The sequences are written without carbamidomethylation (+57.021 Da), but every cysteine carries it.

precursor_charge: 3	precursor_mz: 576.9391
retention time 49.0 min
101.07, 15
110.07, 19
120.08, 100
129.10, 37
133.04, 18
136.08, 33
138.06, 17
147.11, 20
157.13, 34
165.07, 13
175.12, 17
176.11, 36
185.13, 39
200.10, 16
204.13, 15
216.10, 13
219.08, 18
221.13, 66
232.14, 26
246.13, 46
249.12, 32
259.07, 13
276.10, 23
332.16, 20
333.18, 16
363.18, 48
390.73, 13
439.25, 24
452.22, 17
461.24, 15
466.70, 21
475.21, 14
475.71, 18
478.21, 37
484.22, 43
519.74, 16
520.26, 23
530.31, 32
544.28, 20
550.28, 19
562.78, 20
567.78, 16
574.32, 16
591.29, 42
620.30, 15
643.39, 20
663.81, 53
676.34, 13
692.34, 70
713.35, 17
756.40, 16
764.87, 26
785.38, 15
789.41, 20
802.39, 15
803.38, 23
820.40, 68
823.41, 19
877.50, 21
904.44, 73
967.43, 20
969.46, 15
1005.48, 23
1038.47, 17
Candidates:
- CLSYHVANAYTSSQK [90%]
Elemental formula: C74H113N21O25S | Precursor mass error: +1.0 ppm | Matched intensity: 14% | Bonds covered: 4 of 14
What each peak is:
101.07  Q immonium
110.07  H immonium
129.10  y1-H2O
133.04  a1
136.08  Y immonium
147.11  y1
246.13  a2
550.28  y5
713.35  y6
969.46  y9
Apparently also in the isolation window: IAM[Oxidation]QTLDMGR, 2+, precursor 576.28. Ions: y1 175.12, b2 185.13, y2 232.14, b3 332.16, y3 363.18, y4 478.21, y5 591.29, y6 692.34, y7 820.40, y8 967.43, y9 1038.47

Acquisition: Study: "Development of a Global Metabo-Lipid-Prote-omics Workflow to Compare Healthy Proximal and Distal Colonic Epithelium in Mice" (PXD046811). The sample is from Mus musculus. Experimental condition: genotype: wild type; health: healthy. Digest: trypsin. The spectra come from Q Exactive HF-X, and fragmentation was by HCD.